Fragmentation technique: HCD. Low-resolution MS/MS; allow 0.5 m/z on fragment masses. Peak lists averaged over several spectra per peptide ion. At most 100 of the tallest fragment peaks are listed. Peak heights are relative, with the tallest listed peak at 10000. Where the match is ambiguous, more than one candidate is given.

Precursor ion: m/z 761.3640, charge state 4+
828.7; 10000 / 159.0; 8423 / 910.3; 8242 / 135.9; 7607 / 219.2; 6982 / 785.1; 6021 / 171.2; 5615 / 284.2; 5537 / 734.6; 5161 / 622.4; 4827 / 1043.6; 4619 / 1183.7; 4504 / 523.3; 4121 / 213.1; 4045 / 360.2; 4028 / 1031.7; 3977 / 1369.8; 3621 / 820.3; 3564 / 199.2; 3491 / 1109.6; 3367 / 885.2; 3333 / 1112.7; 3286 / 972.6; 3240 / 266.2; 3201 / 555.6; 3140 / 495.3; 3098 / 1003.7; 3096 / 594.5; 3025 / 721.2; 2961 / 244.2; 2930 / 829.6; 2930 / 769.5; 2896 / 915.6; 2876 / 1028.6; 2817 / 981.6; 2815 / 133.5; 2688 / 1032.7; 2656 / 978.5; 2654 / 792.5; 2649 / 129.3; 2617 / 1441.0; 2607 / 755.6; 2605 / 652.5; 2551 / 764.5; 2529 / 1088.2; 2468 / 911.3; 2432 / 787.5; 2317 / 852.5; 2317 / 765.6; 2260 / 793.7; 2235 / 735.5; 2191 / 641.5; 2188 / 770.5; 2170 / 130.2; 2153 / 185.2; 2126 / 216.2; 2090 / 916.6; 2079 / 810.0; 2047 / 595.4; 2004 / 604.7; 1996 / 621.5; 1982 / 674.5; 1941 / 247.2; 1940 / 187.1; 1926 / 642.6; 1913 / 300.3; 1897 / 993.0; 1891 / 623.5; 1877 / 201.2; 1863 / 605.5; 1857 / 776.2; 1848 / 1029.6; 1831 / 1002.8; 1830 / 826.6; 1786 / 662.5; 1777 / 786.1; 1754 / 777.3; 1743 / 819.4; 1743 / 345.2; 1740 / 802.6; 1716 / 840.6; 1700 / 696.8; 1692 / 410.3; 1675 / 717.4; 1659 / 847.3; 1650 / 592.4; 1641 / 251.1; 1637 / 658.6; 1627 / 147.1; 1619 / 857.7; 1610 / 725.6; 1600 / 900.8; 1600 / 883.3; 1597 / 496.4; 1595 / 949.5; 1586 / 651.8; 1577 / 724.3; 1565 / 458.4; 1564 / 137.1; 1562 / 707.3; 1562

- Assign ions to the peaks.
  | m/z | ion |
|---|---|
| 828.7 | y15(2+) |
| 159.0 | immonium W |
| 910.3 | y16(2+) |
| 135.9 | immonium Y |
| 219.2 | a2 |
| 785.1 | y14(2+) |
| 284.2 | y2 |
| 734.6 | y13(2+) |
| 1031.7 | y18(2+) |
| 1369.8 | b11-H2O |
| 199.2 | y3(2+) |
| 1109.6 | y9 |
| 972.6 | y8 |
| 266.2 | y2-H2O |
| 555.6 | y9(2+) |
| 769.5 | b6 |
| 981.6 | b8 |
| 129.3 | y1-H2O |
| 1088.2 | y19(2+) |
| 641.5 | y5 |
| 247.2 | b2 |
| 662.5 | y11(2+) |
| 840.6 | y7-NH3 or a7 |
| 147.1 | y1 |
| 857.7 | y7 |

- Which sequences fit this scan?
  * VFPDFYVLGWYSTGSDVHDTDMLIHK - firm, 99%

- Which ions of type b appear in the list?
  b2, b6 and b8.

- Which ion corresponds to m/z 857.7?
  It is y7 at m/z 857.7: the last 7 residues (TDMLIHK), charge 1+.

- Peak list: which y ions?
  y1, y2, y3, y5, y7, y8, y9, y11, y13, y14, y15, y16, y18 and y19.